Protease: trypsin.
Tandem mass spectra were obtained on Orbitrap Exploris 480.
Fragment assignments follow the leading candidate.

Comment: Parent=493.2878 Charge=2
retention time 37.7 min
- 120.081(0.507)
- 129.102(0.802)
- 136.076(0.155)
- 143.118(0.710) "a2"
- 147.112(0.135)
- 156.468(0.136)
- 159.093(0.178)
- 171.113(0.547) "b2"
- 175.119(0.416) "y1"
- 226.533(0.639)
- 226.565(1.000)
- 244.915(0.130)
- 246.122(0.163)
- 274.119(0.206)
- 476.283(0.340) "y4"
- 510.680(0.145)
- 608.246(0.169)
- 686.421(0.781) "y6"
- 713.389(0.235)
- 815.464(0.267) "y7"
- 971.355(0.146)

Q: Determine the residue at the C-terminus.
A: Arginine (R)

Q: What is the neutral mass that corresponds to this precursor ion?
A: Result 984.561 Da; calc: (m/z − 1.00728) × 2.

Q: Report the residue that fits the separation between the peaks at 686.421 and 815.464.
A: The spacing comes out at 129.043. That corresponds to glutamate (E), residue mass 129.043.

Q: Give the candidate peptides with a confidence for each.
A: AVEPLLSTR (prob. 98%)

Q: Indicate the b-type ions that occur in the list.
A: b2.

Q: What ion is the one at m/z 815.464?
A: Ion: y7. m/z: 815.464. Corresponds to the last 7 residues (EPLLSTR), charge 1+.